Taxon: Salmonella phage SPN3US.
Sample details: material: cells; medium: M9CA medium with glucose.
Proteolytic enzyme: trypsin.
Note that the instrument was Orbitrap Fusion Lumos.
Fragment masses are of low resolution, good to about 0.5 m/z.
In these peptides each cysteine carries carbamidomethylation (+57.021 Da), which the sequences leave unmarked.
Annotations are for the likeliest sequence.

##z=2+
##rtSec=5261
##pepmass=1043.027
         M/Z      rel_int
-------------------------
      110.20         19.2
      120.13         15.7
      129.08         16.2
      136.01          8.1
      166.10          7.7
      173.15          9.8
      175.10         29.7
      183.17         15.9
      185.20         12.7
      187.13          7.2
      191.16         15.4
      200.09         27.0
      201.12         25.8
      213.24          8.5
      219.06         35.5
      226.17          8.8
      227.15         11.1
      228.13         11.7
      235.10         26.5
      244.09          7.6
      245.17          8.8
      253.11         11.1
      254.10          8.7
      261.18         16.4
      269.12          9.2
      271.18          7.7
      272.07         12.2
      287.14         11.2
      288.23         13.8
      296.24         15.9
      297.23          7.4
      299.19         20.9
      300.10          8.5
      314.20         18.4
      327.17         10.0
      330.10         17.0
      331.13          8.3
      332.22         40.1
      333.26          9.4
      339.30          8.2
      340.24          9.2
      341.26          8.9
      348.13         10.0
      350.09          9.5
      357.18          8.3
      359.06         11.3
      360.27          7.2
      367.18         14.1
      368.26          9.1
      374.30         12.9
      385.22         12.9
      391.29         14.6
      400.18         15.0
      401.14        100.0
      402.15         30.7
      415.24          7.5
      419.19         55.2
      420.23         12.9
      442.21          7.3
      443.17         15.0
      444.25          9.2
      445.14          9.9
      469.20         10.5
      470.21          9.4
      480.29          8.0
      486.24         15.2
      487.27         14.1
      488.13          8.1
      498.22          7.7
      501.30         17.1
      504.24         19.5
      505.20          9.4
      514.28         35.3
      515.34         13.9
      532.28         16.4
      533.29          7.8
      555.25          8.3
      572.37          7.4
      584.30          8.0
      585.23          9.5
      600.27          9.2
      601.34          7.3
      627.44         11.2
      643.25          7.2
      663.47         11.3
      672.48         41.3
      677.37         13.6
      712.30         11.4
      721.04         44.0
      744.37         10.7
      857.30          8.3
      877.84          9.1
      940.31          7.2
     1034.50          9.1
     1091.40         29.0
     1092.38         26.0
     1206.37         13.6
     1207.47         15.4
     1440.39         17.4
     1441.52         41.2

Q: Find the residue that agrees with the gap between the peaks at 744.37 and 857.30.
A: Observed difference: 112.93. Matching residue: leucine or isoleucine (L/I). Residue mass: 113.08.

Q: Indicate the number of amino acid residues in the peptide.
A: 17 residues.

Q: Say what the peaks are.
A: y1 +R 175.10 | y3 +YY 501.30 | y5 +NE 744.37 | y6 +I 857.30 | y8 +SF 1091.40 | y9 +D 1206.37 | y10^2 +H 672.48 | y11^2 +P 721.04 | b2 +FA 219.06 | b3 +L 332.22 | b4 +S 419.19 | b5 +I 532.28 | b3-H2O 314.20 | b4-H2O 401.14 | b5-H2O 514.28 | b6-H2O 627.44 | a2 191.16 | a4 391.29 | a5 504.24 | Imm-Y 136.01 | b4-H2O 13C 402.15 | b4 13C 420.23 | b5-H2O 13C 515.34 | b5 13C 533.29

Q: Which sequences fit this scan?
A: FALSILPHDSFINEYYR (99%)

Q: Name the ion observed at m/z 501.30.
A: For m/z 501.30, the assignment is y3: the last 3 residues (YYR), charge 1+.